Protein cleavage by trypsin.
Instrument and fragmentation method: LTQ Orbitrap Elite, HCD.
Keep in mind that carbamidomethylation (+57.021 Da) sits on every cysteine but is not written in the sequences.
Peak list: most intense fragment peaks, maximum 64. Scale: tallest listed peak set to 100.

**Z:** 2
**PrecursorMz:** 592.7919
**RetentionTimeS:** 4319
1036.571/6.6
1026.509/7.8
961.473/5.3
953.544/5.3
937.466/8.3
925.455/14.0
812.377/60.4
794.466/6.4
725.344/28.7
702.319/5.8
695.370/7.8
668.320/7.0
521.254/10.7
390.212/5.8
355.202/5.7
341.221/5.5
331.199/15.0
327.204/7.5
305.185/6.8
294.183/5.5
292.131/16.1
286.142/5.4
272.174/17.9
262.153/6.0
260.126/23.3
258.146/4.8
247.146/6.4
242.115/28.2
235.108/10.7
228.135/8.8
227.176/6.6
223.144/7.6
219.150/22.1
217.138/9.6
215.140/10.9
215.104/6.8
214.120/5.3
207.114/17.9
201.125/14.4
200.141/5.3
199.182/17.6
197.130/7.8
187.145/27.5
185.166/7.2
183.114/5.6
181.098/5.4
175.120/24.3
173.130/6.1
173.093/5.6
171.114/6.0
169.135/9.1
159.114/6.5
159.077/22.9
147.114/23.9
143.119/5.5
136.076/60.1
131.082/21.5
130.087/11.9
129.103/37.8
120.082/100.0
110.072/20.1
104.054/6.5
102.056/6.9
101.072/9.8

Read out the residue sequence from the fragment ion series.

A neutral mass of 1183.569 Da follows from the precursor at m/z 592.7919 with charge 2+.

From a start of water plus a proton (19.018), the y ions read from the C-terminal end:
y1 175.120: +156.102 = R
y2 262.153: +87.033 = S
y3 390.212: +128.059 = Q
y4 521.254: +131.042 = M
y5 668.320: +147.066 = F
y6 725.344: +57.024 = G
y7 812.377: +87.033 = S
y8 925.455: +113.078 = L/I
y9 1026.509: +101.054 = T
Last y ion to whole peptide (MH+): 158.07 = a gap (could be A + S, or G + T, in either order)

The b ladder begins at 1.007 (a proton) and is read from the N-terminus:
b2 159.077: +158.070 = a gap (could be A + S, or G + T, in either order)
b3 260.126: +101.049 = T

That gives <gap 158.070>TLSGFMQSR; these steps do not settle the rest. L is written for L/I.

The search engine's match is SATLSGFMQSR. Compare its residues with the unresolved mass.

The gap of 158.070 is SA, calculated 158.069.
Total: 1183.566 Da calculated, 1183.569 Da from the precursor.

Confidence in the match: 99%
What each peak is:
175.120: y1
262.153: y2
390.212: y3
521.254: y4
668.320: y5
725.344: y6
812.377: y7
925.455: y8
1026.509: y9
159.077: b2
260.126: b3
242.115: b3-H2O
355.202: b4-H2O
131.082: a2
173.093: int(AT)
173.130: int(LS-CO)
183.114: int(LS-H2O)
187.145: int(TL-CO)
197.130: int(TL-H2O)
201.125: int(LS)
215.140: int(TL)
258.146: int(LSG)
292.131: int(SGF)
101.072: Imm-Q
104.054: Imm-M
120.082: Imm-F